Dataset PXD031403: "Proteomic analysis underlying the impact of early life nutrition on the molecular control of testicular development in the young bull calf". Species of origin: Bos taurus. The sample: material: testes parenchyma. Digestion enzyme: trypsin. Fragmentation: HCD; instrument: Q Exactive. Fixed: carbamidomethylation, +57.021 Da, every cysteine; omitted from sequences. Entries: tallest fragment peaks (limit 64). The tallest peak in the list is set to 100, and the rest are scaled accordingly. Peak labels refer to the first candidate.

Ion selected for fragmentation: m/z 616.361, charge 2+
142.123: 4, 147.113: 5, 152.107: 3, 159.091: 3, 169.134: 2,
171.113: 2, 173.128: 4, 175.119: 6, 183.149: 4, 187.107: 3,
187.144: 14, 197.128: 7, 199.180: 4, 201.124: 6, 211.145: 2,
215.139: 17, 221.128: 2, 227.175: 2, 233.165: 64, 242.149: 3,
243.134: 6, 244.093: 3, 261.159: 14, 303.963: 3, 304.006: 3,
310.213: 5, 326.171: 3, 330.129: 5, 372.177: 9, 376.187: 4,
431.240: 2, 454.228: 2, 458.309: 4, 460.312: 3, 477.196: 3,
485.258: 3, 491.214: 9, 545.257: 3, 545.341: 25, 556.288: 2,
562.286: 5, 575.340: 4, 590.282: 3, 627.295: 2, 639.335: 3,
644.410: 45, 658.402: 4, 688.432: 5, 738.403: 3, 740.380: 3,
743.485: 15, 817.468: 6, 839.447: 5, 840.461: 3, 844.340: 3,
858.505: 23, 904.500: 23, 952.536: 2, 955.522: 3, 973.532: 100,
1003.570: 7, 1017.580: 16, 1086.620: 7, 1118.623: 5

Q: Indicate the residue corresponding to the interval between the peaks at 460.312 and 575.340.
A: The observed gap, 115.028, agrees with the residue mass of aspartate (D), 115.027.

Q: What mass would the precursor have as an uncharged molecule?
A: Computed: 1230.707 Da. Method: (m/z − 1.00728) × 2.

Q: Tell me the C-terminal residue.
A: Lysine, i.e. K.

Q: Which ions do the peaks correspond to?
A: y1 = 147.113 | a2 = 187.144 | b2-H2O = 197.128 | b2 = 215.139 | b3-H2O = 310.213 | y4 = 460.312 | y5 = 575.340 | y7 = 817.468 | y8 = 904.500 | y9 = 1017.580 | y10 = 1118.623

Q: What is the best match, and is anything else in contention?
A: LTLSELDSIIK (confidence 0.99)
Another precursor seems to contribute: FIDDVVSAVLR (2+), giving y1 = 175.119 | b2 = 261.159 | b3 = 376.187 | y4 = 458.309 | b4 = 491.214 | y5 = 545.341 | b5 = 590.282 | y6 = 644.410 | y8 = 858.505 | y9 = 973.532 | y10 = 1086.620